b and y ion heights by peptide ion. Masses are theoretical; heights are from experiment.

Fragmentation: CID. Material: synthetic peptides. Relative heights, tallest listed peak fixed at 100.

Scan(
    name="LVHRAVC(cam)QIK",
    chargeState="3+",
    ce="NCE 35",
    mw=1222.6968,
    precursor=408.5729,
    peakList={506.320: (100.0, "b4"), 555.814: (13.0, "y9^2"), 213.160: (8.0, "b2"), 338.716: (5.0, "b6^2"), 437.750: (3.0, "y7^2"), 548.286: (3.0, "y4"), 482.761: (2.0, "b8^2"), 350.219: (1.0, "b3")}
)

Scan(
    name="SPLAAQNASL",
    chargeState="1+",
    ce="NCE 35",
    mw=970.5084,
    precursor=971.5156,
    peakList={753.389: (100.0, "b8"), 840.421: (54.0, "b9"), 568.309: (30.0, "b6"), 682.352: (24.0, "b7"), 440.250: (16.0, "b5"), 603.310: (13.0, "y6"), 787.431: (13.0, "y8"), 532.273: (12.0, "y5"), 674.347: (11.0, "y7"), 369.213: (5.0, "b4"), 298.176: (3.0, "b3"), 884.484: (2.0, "y9"), 404.214: (1.0, "y4")}
)

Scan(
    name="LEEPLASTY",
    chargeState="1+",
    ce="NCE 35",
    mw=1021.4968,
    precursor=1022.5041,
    peakList={651.335: (100.0, "y6"), 653.350: (72.0, "b6"), 740.383: (44.0, "b7"), 841.430: (44.0, "b8"), 780.377: (18.0, "y7"), 582.313: (12.0, "b5"), 554.282: (4.0, "y5"), 372.177: (3.0, "b3"), 441.198: (2.0, "y4"), 469.229: (2.0, "b4")}
)

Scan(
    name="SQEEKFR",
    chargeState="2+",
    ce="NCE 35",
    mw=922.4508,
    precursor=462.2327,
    peakList={708.367: (100.0, "y5"), 579.325: (43.0, "y4"), 216.098: (32.0, "b2"), 450.282: (28.0, "y3"), 345.140: (24.0, "b3"), 322.187: (23.0, "y2"), 175.119: (7.0, "y1"), 418.717: (7.0, "y6^2"), 749.346: (5.0, "b6"), 474.183: (4.0, "b4"), 354.687: (2.0, "y5^2"), 602.278: (2.0, "b5")}
)

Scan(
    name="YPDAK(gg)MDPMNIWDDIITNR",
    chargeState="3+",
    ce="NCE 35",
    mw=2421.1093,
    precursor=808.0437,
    peakList={820.366: (100.0, "b6"), 1032.511: (83.0, "y8"), 695.843: (81.0, "y11^2"), 846.432: (74.0, "y7"), 788.850: (40.0, "b12^2"), 1067.485: (37.0, "b17^2"), 744.369: (36.0, "y12^2"), 503.294: (35.0, "y4"), 935.393: (35.0, "b7"), 731.405: (32.0, "y6"), 903.877: (25.0, "b14^2"), 390.210: (23.0, "y3"), 960.419: (23.0, "b15^2"), 616.378: (22.0, "y5"), 582.247: (19.0, "b9^2"), 630.323: (18.0, "y10^2"), 689.325: (13.0, "b5"), 516.759: (12.0, "y8^2"), 573.301: (12.0, "y9^2"), 639.268: (11.0, "b10^2"), 988.472: (10.0, "y15^2"), 1145.595: (10.0, "y9"), 867.403: (8.0, "y14^2"), 1390.678: (8.0, "y11"), 1163.486: (7.0, "b9"), 1259.638: (7.0, "y10"), 1124.506: (6.0, "b18^2"), 261.123: (5.0, "b2"), 1081.504: (5.0, "y17^2"), 1277.529: (5.0, "b10"), 289.162: (4.0, "y2"), 376.150: (4.0, "b3"), 1130.030: (4.0, "y18^2"), 308.692: (3.0, "y5^2"), 1487.731: (3.0, "y12"), 410.687: (2.0, "b6^2"), 1023.990: (2.0, "y16^2"), 345.166: (1.0, "b5^2"), 423.719: (1.0, "y7^2"), 447.187: (1.0, "b4"), 468.200: (1.0, "b7^2"), 1691.719: (1.0, "b13")}
)

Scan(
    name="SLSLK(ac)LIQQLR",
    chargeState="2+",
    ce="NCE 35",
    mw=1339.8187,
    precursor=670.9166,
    peakList={544.320: (100.0, "y4"), 571.345: (70.0, "b5"), 770.488: (64.0, "y6"), 416.262: (62.0, "y3"), 1166.714: (55.0, "b10"), 657.404: (54.0, "y5"), 797.513: (39.0, "b7"), 1053.678: (36.0, "y8"), 940.594: (34.0, "y7"), 925.572: (31.0, "b8"), 288.203: (27.0, "y2"), 527.343: (25.0, "y8^2"), 684.429: (14.0, "b6"), 1140.710: (9.0, "y9"), 470.801: (8.0, "y7^2"), 401.239: (3.0, "b4"), 201.123: (2.0, "b2"), 399.260: (2.0, "b7^2"), 627.401: (2.0, "y10^2")}
)

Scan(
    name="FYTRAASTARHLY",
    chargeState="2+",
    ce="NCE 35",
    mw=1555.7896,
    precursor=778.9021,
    peakList={760.410: (100.0, "y6"), 688.365: (90.0, "b12^2"), 563.294: (40.0, "b10^2"), 989.516: (40.0, "y9"), 631.823: (33.3, "b11^2"), 432.224: (20.0, "y3"), 918.479: (20.0, "y8"), 1125.580: (20.0, "b10"), 568.288: (16.7, "b4"), 623.836: (13.3, "y11^2"), 847.442: (13.3, "y7"), 969.479: (13.3, "b9"), 588.325: (10.0, "y4"), 659.362: (10.0, "y5"), 705.368: (10.0, "y12^2"), 412.187: (6.7, "b3"), 573.312: (6.7, "y10^2"), 710.362: (6.7, "b6"), 898.442: (6.7, "b8"), 295.165: (3.3, "y2"), 399.201: (3.3, "b7^2"), 639.325: (3.3, "b5"), 1246.665: (3.3, "y11")}
)

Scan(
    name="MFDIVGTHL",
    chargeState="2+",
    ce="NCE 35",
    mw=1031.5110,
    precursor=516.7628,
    peakList={754.409: (100.0, "y7"), 507.227: (89.0, "b4"), 427.230: (74.0, "y4"), 526.298: (66.0, "y5"), 451.243: (50.0, "y8^2"), 394.143: (39.0, "b3"), 606.296: (36.0, "b5"), 901.478: (34.0, "y8"), 279.116: (32.0, "b2"), 639.382: (21.0, "y6"), 269.161: (12.0, "y2"), 370.208: (9.0, "y3"), 663.317: (3.0, "b6"), 764.365: (3.0, "b7"), 320.195: (2.0, "y6^2"), 377.708: (2.0, "y7^2")}
)